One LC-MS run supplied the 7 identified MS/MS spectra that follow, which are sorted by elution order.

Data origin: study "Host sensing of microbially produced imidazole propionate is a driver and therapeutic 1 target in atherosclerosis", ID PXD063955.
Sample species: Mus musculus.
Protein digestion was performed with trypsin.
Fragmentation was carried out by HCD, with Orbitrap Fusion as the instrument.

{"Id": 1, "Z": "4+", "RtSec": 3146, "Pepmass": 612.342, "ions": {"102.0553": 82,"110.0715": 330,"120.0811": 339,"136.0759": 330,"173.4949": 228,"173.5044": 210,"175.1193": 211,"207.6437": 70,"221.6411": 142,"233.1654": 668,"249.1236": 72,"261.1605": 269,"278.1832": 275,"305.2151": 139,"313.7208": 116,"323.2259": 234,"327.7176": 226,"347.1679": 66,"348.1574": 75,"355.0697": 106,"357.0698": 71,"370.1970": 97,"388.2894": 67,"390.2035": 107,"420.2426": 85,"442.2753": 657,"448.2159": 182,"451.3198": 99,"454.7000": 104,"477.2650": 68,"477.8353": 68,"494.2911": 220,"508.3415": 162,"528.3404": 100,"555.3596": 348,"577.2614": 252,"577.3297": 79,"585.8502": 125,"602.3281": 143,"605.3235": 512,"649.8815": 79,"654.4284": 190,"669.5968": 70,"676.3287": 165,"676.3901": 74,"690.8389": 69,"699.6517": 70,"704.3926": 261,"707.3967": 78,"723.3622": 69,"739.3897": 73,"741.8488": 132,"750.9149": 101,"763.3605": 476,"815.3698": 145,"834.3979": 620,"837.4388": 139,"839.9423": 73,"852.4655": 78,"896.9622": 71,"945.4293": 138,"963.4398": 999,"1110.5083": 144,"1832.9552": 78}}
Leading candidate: (tmtpro)-HLVYESDQN(deam)K(tmtpro)DGK(tmtpro)
Confidence in the match: probable, 90%
Lower-ranked matches: (tmtpro)-HLVYESDQ(deam)NK(tmtpro)DGK(tmtpro), unlikely, 5%
Same sequence; the site is what is uncertain.
Elemental formula: C89[13C]21H175N21[15N]6O34; Calculated mass: 2445.3321 Da; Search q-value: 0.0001
Ion assignments (best match):
* 102.0553 = immonium E
* 110.0715 = immonium H
* 136.0759 = immonium Y
* 221.6411 = b1++
* 278.1832 = b2++
* 305.2151 = cleaved tag
* 327.7176 = b3++
* 442.2753 = b1
* 451.3198 = y1
* 508.3415 = y2
* 528.3404 = y4++
* 555.3596 = b2
* 585.8502 = y5++
* 649.8815 = y6++
* 654.4284 = b3
* 707.3967 = y7++
* 750.9149 = y8++
* 896.9622 = y10++

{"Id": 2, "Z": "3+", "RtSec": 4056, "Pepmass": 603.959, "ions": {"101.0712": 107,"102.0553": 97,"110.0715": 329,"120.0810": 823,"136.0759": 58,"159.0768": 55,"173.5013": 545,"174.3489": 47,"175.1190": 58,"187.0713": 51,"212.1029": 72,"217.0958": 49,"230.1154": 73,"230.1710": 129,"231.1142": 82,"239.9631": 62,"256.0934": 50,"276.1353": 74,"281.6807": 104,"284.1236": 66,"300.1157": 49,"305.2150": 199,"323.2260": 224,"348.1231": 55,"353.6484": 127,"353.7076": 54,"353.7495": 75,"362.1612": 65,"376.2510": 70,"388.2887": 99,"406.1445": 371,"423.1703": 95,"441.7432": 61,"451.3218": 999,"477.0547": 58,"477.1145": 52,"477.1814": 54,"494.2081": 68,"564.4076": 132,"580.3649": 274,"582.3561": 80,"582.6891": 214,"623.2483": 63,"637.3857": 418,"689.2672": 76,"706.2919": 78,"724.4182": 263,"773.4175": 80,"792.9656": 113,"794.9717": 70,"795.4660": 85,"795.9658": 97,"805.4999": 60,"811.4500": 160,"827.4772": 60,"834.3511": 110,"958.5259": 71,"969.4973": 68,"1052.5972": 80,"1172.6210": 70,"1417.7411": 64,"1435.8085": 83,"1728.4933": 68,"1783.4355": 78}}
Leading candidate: QFM(ox)AETQFSSGEK(tmtpro)
Confidence in the match: confident, 99%
Elemental formula: C72[13C]7H121N17[15N]2O27S; Calculated mass: 1808.8576 Da; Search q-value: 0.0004
Ion assignments:
* 101.0712 = a1
* 102.0553 = immonium E
* 120.0810 = immonium F
* 159.0768 = int. GE-CO
* 187.0713 = int. GE
* 212.1029 = int. TQ-H2O
* 230.1154 = int. TQ
* 276.1353 = b2
* 281.6807 = y2-H2O++
* 305.2150 = cleaved tag
* 348.1231 = int. M(ox)AE
* 353.7076 = y4-H2O++
* 406.1445 = b3-NH3
* 423.1703 = b3
* 451.3218 = y1
* 477.1814 = b4-NH3
* 494.2081 = b4
* 580.3649 = y2
* 623.2483 = b5
* 637.3857 = y3
* 706.2919 = b6-H2O
* 724.4182 = y4
* 811.4500 = y5
* 834.3511 = b7-H2O
* 958.5259 = y6

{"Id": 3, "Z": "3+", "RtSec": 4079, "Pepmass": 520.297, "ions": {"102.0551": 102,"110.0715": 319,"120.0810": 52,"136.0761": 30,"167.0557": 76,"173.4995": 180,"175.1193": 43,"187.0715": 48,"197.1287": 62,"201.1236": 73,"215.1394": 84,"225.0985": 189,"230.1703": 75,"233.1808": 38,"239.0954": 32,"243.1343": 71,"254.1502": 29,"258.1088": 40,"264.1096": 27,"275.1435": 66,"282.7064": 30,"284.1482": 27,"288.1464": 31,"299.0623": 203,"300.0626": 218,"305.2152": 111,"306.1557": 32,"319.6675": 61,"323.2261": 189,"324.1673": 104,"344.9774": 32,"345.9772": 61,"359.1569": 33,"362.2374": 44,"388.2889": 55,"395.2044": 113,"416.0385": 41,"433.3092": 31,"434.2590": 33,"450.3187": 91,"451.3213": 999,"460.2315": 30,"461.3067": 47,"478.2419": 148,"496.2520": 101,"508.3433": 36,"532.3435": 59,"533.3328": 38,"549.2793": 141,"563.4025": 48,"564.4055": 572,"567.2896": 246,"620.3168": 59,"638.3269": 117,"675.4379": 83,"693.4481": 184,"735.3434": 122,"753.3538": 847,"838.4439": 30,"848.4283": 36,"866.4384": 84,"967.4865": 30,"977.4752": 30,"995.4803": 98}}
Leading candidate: HSVATAADLELK(tmtpro)
Confidence in the match: confident, 99%
Elemental formula: C62[13C]7H116N16[15N]2O22; Calculated mass: 1557.8687 Da; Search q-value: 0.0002
Ion assignments:
* 102.0551 = immonium E
* 110.0715 = immonium H
* 187.0715 = int. AD
* 215.1394 = int. LE-CO
* 225.0985 = b2
* 243.1343 = int. LE
* 258.1088 = int. AAD
* 275.1435 = b6-H2O++
* 282.7064 = y2++
* 284.1482 = b6++
* 305.2152 = cleaved tag
* 306.1557 = b3-H2O
* 319.6675 = b7++
* 324.1673 = b3
* 359.1569 = int. TAAD
* 395.2044 = b4
* 433.3092 = y1-H2O
* 451.3213 = y1
* 478.2419 = b5-H2O
* 496.2520 = b5
* 549.2793 = b6-H2O
* 564.4055 = y2
* 567.2896 = b6
* 620.3168 = b7-H2O
* 638.3269 = b7
* 675.4379 = y3-H2O
* 693.4481 = y3
* 735.3434 = b8-H2O
* 753.3538 = b8
* 838.4439 = a9
* 848.4283 = b9-H2O
* 866.4384 = b9
* 967.4865 = a10
* 977.4752 = b10-H2O
* 995.4803 = b10

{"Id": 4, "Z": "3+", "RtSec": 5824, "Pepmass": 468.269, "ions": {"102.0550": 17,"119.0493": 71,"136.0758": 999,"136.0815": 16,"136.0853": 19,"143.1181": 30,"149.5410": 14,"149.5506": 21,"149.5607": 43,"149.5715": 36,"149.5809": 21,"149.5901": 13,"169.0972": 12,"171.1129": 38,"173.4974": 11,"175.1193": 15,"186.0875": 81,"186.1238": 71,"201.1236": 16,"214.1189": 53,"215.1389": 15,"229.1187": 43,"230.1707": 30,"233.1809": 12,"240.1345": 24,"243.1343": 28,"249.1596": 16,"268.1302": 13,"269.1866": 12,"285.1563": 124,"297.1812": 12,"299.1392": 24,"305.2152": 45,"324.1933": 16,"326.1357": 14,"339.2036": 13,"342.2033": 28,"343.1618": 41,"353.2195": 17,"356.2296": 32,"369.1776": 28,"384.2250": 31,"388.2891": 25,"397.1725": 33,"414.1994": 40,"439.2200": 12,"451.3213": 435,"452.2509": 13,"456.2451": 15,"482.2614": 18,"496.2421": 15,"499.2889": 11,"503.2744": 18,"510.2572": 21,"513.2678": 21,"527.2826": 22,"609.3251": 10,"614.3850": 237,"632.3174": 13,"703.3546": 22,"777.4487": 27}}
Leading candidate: VANVELYYK(tmtpro)
Confidence in the match: confident, 99%
Elemental formula: C60[13C]7H104N12[15N]2O18; Calculated mass: 1401.7829 Da; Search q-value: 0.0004
Ion assignments:
* 102.0550 = immonium E
* 136.0758 = immonium Y
* 143.1181 = a2
* 171.1129 = b2
* 186.0875 = int. AN
* 186.1238 = int. NV-CO
* 201.1236 = int. VE-CO
* 214.1189 = int. NV
* 215.1389 = int. EL-CO
* 229.1187 = int. VE
* 243.1343 = int. EL
* 268.1302 = b3-NH3
* 285.1563 = b3
* 305.2152 = cleaved tag
* 324.1933 = int. VEL-H2O
* 342.2033 = int. VEL
* 343.1618 = int. NVE
* 356.2296 = a4
* 384.2250 = b4
* 414.1994 = int. ANVE
* 451.3213 = y1
* 456.2451 = int. NVEL
* 496.2421 = b5-NH3
* 513.2678 = b5
* 609.3251 = b6-NH3
* 614.3850 = y2
* 777.4487 = y3

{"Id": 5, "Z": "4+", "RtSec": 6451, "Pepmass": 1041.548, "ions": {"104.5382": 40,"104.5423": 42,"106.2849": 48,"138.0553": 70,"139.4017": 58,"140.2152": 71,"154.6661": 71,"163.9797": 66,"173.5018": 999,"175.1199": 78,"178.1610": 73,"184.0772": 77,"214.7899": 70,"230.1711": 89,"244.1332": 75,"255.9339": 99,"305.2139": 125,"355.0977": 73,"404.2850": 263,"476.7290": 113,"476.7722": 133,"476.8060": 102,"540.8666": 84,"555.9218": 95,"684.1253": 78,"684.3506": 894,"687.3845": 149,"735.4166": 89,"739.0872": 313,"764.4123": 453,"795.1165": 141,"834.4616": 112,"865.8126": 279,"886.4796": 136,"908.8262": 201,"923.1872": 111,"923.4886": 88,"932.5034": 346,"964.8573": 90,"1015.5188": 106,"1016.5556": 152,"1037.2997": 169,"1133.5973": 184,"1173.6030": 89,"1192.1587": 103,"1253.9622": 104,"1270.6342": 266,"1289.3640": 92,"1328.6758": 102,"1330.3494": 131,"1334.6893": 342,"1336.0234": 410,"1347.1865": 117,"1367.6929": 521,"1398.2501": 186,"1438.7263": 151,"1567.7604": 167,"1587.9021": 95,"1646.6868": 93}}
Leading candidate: (tmtpro)-VSGTN(deam)GSEK(tmtpro)PSEK(tmtpro)PAPDEAPPSAEAQAEQLAR as its M+1 isotope
Confidence in the match: probable, 90%
Elemental formula: C159[13C]21H292N42[15N]6O63; Calculated mass: 4161.1647 Da
Ion assignments:
* 175.1199 = y1
* 305.2139 = cleaved tag
* 404.2850 = b1
* 684.3506 = y13++
* 687.3845 = y6
* 735.4166 = b9++
* 739.0872 = b13+++
* 764.4123 = b5
* 795.1165 = b15+++
* 865.8126 = b17+++
* 886.4796 = y8
* 908.8262 = b18+++
* 932.5034 = b19+++
* 964.8573 = b20+++
* 1015.5188 = y9
* 1133.5973 = y27+++
* 1173.6030 = y11
* 1192.1587 = b15++
* 1270.6342 = y12
* 1347.1865 = y23++
* 1367.6929 = y13
* 1398.2501 = b19++
* 1438.7263 = y14
* 1567.7604 = y15

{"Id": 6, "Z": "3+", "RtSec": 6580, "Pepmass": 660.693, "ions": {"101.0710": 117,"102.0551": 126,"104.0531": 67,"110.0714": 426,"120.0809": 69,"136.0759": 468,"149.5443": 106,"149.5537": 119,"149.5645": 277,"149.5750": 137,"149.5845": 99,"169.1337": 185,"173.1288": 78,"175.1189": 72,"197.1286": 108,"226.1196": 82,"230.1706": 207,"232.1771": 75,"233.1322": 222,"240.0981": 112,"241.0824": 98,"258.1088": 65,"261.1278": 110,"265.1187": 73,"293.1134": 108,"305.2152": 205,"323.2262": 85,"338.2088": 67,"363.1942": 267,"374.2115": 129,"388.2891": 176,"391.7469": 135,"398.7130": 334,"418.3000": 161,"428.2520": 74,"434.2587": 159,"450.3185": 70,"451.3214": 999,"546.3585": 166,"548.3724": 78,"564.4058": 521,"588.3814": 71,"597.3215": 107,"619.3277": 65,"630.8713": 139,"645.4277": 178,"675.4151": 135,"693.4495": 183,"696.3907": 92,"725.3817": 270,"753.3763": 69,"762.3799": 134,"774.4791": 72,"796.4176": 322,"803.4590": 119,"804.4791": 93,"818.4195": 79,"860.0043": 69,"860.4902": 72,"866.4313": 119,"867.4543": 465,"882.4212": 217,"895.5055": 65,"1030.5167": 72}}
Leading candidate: (tmtpro)-Q(deam)YQAAYEQELK(tmtpro)
Confidence in the match: confident, 99%
Elemental formula: C77[13C]14H140N16[15N]4O28; Calculated mass: 1979.0497 Da; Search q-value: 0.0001
Ion assignments:
* 101.0710 = immonium Q
* 102.0551 = immonium E
* 136.0759 = immonium Y
* 305.2152 = cleaved tag
* 434.2587 = b1
* 451.3214 = y1
* 564.4058 = y2
* 597.3215 = b2
* 693.4495 = y3
* 725.3817 = b3
* 796.4176 = b4
* 804.4791 = y4-NH3
* 867.4543 = b5
* 1030.5167 = b6

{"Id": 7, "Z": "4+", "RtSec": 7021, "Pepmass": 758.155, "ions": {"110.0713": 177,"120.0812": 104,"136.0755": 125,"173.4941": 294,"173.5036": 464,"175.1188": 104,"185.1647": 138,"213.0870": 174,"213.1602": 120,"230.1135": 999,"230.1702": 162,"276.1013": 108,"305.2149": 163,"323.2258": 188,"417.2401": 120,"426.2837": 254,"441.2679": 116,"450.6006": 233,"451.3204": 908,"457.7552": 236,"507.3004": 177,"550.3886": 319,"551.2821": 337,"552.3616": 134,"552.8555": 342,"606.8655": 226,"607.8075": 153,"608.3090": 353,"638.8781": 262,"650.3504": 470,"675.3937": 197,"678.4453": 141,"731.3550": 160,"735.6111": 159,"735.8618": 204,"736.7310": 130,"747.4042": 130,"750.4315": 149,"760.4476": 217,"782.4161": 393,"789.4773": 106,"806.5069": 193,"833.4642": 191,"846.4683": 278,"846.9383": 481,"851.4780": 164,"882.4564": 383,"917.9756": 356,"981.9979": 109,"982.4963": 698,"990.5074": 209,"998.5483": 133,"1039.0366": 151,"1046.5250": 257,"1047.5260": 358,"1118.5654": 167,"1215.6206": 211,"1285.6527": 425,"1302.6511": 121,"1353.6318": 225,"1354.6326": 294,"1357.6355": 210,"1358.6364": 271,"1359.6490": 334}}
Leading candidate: (tmtpro)-K(tmtpro)NPGVGN(deam)GDDEAAELM(ox)QQVK(tmtpro)
Confidence in the match: probable, 95%
Elemental formula: C110[13C]21H216N28[15N]6O44S; Calculated mass: 3028.5957 Da; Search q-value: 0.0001
Ion assignments:
* 305.2149 = cleaved tag
* 426.2837 = b2++
* 451.3204 = y1
* 550.3886 = y2
* 552.8555 = b5++
* 638.8781 = b7++
* 678.4453 = y3
* 782.4161 = b10++
* 789.4773 = y4-NH3
* 806.5069 = y4
* 846.9383 = b11++
* 882.4564 = b12++
* 917.9756 = b13++
* 982.4963 = b14++
* 1039.0366 = b15++